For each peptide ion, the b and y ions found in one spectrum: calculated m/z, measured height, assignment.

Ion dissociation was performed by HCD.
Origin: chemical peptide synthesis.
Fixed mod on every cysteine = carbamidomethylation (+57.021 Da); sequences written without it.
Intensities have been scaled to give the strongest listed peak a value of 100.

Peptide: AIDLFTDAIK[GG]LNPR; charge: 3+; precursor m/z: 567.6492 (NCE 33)
175.119	19	y1
185.128	49	b2
272.172	58	y2
300.155	52	b3
371.222	11	y5^2
386.215	53	y3
413.239	5	b4
427.764	10	y6^2
463.283	7	y7^2
499.299	70	y4
520.796	7	y8^2
571.320	9	y9^2
644.854	21	y10^2
701.396	5	y11^2
741.437	100	y5
758.910	9	y12^2
776.383	8	b7
854.521	47	y6
925.558	34	y7
1040.585	53	y8
1141.632	56	y9
1288.701	16	y10

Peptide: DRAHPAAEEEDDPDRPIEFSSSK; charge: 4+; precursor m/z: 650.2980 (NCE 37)
147.113	16	y1
234.145	15	y2
240.619	10	b4^2
272.135	4	b2
289.146	14	b5^2
321.177	9	y3
324.664	28	b6^2
343.172	4	b3
360.183	15	b7^2
408.209	8	y4
424.704	11	b8^2
480.231	100	b4
489.225	4	b9^2
525.783	6	y9^2
553.747	2	b10^2
555.277	6	y5
577.284	2	b5
611.260	2	b11^2
627.278	1	y16^3
631.822	43	y11^2
648.321	7	b6
668.774	4	b12^2
681.972	1	b18^3
684.320	4	y6
689.336	4	y12^2
706.987	2	y19^3
719.358	4	b7
746.849	3	y13^2
811.371	6	y14^2
848.401	4	b8
875.892	7	y15^2
894.457	5	y8
940.413	5	y16^2
975.932	7	y17^2
977.444	3	b9
1011.450	6	y18^2
1022.454	3	b18^2
1050.558	3	y9
1221.513	1	b11
1262.638	7	y11
1336.540	2	b12

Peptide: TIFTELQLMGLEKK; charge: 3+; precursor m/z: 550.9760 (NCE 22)
215.139	16	b2
594.836	1	y10^2
645.360	7	y11^2
718.895	100	y12^2
775.437	2	y13^2

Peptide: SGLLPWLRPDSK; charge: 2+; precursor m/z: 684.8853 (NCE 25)
147.113	3	y1
234.145	25	y2
258.145	78	b3
371.229	21	b4
446.225	6	y4
468.282	2	b5
499.775	56	y8^2
556.317	20	y9^2
602.326	7	y5
612.859	2	y10^2
654.361	2	b6
715.410	6	y6
767.445	2	b7
901.489	5	y7
923.546	4	b8
998.542	100	y8
1111.626	4	y9
1135.626	16	b10

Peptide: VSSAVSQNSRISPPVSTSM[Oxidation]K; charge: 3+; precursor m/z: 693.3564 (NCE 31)
147.113	5	y1
187.108	23	b2
274.140	4	b3
294.148	6	y2
345.177	19	b4
381.180	6	y3
383.194	2	y7^2
431.721	21	y8^2
444.245	4	b5
482.228	5	y4
569.260	16	y5
653.345	5	y12^2
668.328	2	y6
710.367	9	y13^2
765.381	14	y7
774.396	15	y14^2
817.912	100	y15^2
862.434	33	y8
867.446	52	y16^2
902.965	28	y17^2
946.481	69	y18^2
949.466	14	y9
989.997	54	y19^2
1016.512	2	b10
1216.628	7	b12
1410.734	4	b14